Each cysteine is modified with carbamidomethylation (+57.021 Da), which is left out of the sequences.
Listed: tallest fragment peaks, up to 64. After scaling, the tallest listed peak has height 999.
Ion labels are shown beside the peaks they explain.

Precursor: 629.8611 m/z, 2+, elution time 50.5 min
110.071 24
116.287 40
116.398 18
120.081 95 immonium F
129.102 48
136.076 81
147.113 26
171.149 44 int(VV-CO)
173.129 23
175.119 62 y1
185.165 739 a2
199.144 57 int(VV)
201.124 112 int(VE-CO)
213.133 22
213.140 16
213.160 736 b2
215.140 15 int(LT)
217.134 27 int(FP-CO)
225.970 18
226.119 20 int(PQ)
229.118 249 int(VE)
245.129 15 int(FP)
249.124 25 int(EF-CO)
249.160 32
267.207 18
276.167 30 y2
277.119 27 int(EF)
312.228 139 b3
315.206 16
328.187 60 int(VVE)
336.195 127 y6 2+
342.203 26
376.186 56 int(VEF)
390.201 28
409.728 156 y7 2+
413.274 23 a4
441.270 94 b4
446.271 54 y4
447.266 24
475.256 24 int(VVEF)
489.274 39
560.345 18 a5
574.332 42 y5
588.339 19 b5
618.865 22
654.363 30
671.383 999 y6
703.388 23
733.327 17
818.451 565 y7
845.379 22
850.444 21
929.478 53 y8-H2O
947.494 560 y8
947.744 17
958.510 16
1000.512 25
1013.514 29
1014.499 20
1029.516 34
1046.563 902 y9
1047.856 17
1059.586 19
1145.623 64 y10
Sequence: IVVEFPQGLTR - high
Elemental formula: C58H95N15O16
Calculated monoisotopic mass: 1257.7081 Da
Error: -0.4 ppm
Matched intensity: 88%
Bond coverage: 9 of 10
Species: Scophthalmus maximus
Order not fixed by the main ion series: G8-L9

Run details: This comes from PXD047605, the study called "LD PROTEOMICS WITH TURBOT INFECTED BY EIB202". Taxon: Scophthalmus maximus. Recorded for this sample: material: liver lipid droplets; time: 48 hours post-injection; treatment: PBS injection (control). Proteolytic enzyme: trypsin. The measurements used Q Exactive HF as the mass spectrometer and HCD for fragmentation.